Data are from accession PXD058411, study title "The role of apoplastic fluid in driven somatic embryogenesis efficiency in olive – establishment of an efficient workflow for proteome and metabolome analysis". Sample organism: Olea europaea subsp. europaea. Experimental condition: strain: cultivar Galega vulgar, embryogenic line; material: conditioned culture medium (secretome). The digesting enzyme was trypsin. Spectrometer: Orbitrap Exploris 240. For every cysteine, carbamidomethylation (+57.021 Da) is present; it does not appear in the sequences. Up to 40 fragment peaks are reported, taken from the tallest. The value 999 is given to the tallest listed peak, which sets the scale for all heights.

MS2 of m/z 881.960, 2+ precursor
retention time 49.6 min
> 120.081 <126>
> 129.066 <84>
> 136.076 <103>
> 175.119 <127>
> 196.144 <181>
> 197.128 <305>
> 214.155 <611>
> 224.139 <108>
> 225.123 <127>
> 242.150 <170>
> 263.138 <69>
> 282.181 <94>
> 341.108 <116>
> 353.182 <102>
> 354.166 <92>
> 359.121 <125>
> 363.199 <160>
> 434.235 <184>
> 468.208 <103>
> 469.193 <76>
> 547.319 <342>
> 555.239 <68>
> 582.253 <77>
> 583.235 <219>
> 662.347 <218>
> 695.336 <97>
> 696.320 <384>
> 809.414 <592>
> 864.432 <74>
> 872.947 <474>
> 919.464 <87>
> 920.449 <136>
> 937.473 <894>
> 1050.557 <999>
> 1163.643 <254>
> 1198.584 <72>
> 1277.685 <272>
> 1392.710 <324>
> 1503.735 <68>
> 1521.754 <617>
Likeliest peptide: QIEDNLLQFDLATSR
ID confidence: 0.99
Modified residues: none; Chemical formula: C76H123N21O27; Bonds covered: 12 of 14; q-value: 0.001; Protein match: Basic 7S globulin-like (OLEA9_A000462, A0A8S0VLB5); Residues: 399-413; Termini: one end was not made by the enzyme; Order not fixed by the main ion series: Q1-I2, T13-S14
Fragment assignments: {"120.081": "immonium F", "175.119": "y1", "214.155": "a2", "224.139": "b2-H2O", "225.123": "b2-NH3", "242.150": "b2", "341.108": "internal EDN-H2O", "353.182": "b3-H2O", "354.166": "b3-NH3", "359.121": "internal EDN", "363.199": "y3", "434.235": "y4", "468.208": "b4-H2O", "469.193": "b4-NH3", "547.319": "y5", "582.253": "b5-H2O", "583.235": "b5-NH3", "662.347": "y6", "695.336": "b6-H2O", "696.320": "b6-NH3", "809.414": "y7", "872.947": "parent-H2O²⁺", "919.464": "y8-H2O", "920.449": "y8-NH3", "937.473": "y8", "1050.557": "y9", "1163.643": "y10", "1277.685": "y11", "1392.710": "y12", "1503.735": "y13-H2O", "1521.754": "y13"}